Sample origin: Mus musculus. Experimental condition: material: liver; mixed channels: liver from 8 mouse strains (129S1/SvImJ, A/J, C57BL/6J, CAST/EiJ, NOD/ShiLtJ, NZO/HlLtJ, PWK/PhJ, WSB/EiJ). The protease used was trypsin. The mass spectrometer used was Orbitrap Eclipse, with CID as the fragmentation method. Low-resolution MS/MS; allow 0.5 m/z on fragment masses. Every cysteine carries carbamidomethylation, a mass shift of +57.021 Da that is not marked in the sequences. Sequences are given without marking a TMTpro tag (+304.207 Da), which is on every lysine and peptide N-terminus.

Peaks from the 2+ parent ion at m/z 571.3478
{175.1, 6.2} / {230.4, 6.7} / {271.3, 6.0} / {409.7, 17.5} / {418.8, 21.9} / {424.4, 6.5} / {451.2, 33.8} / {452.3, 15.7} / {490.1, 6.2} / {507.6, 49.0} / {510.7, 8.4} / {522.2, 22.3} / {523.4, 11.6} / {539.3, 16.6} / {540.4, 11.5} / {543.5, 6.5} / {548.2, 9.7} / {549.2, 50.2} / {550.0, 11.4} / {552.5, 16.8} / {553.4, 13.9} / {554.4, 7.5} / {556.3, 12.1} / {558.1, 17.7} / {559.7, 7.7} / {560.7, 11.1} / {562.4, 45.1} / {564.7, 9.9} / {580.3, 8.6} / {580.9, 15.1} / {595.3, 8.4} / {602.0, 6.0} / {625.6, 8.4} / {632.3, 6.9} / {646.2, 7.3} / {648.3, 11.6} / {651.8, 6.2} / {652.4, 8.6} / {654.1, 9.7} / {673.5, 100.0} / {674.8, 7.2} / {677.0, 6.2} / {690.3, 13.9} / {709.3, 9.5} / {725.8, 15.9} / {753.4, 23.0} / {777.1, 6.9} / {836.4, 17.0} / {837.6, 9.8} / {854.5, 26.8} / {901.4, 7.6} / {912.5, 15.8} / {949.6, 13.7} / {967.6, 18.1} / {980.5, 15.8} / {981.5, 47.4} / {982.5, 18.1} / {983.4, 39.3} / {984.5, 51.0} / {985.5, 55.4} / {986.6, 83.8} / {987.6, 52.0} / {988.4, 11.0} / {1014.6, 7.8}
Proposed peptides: {"FSLTTLR": "60%", "FSITTLR": "35%"}
Precursor neutral mass: 1140.681 Da
Marked peaks (first sequence):
{175.1, 6.2} <y1> / {230.4, 6.7} <unknown> / {271.3, 6.0} <y2-NH3> / {409.7, 17.5} <unknown> / {418.8, 21.9} <unknown> / {424.4, 6.5} <a1> / {451.2, 33.8} <unknown> / {452.3, 15.7} <unknown> / {490.1, 6.2} <unknown> / {507.6, 49.0} <unknown> / {510.7, 8.4} <unknown> / {522.2, 22.3} <unknown> / {523.4, 11.6} <unknown> / {539.3, 16.6} <b2> / {540.4, 11.5} <unknown> / {543.5, 6.5} <unknown> / {548.2, 9.7} <unknown> / {549.2, 50.2} <unknown> / {550.0, 11.4} <unknown> / {552.5, 16.8} <unknown> / {553.4, 13.9} <unknown> / {554.4, 7.5} <unknown> / {556.3, 12.1} <unknown> / {558.1, 17.7} <unknown> / {559.7, 7.7} <unknown> / {560.7, 11.1} <unknown> / {562.4, 45.1} <precursor-H2O^2> / {564.7, 9.9} <unknown> / {580.3, 8.6} <unknown> / {580.9, 15.1} <unknown> / {595.3, 8.4} <unknown> / {602.0, 6.0} <unknown> / {625.6, 8.4} <unknown> / {632.3, 6.9} <unknown> / {646.2, 7.3} <unknown> / {648.3, 11.6} <unknown> / {651.8, 6.2} <unknown> / {652.4, 8.6} <b3> / {654.1, 9.7} <unknown> / {673.5, 100.0} <unknown> / {674.8, 7.2} <unknown> / {677.0, 6.2} <unknown> / {690.3, 13.9} <y6> / {709.3, 9.5} <unknown> / {725.8, 15.9} <unknown> / {753.4, 23.0} <b4> / {777.1, 6.9} <unknown> / {836.4, 17.0} <b5-H2O> / {837.6, 9.8} <b5-H2O 13C> / {854.5, 26.8} <b5> / {901.4, 7.6} <unknown> / {912.5, 15.8} <unknown> / {949.6, 13.7} <b6-H2O> / {967.6, 18.1} <b6> / {980.5, 15.8} <unknown> / {981.5, 47.4} <unknown> / {982.5, 18.1} <unknown> / {983.4, 39.3} <unknown> / {984.5, 51.0} <unknown> / {985.5, 55.4} <unknown> / {986.6, 83.8} <unknown> / {987.6, 52.0} <unknown> / {988.4, 11.0} <unknown> / {1014.6, 7.8} <unknown>